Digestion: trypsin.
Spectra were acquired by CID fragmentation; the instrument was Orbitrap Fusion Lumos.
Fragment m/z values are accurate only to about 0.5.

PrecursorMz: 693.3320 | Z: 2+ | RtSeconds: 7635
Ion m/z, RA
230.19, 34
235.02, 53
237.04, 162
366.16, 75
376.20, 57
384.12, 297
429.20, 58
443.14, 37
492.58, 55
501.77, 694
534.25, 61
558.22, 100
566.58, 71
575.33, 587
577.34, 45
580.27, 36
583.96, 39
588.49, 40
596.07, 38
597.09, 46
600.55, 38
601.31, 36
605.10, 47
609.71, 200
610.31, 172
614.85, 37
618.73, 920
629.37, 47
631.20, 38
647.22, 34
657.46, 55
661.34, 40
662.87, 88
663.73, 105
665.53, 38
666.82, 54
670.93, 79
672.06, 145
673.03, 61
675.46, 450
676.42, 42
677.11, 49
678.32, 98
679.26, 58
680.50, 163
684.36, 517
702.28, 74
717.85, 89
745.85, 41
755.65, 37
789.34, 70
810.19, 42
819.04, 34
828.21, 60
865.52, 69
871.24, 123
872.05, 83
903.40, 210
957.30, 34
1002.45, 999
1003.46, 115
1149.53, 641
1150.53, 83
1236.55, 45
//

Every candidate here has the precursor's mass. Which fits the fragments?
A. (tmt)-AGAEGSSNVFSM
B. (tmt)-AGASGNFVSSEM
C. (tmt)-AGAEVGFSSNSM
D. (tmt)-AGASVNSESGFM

A, which is (tmt)-AGAEGSSNVFSM. Match counts for b and y ions: 15 for A, 4 for B, 9 for C and 4 for D.

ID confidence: confident, 99%
Explained peaks: {"b9": 1002.45, "b10": 1149.53, "y3": 384.12, "b8": 903.40, "y2": 237.04, "b9 isotope": 1003.46, "b4": 558.22, "b10 isotope": 1150.53, "y3-H2O": 366.16, "b6": 702.28, "b7": 789.34, "b3": 429.20, "b11": 1236.55, "y5-NH3": 580.27, "y9": 957.30}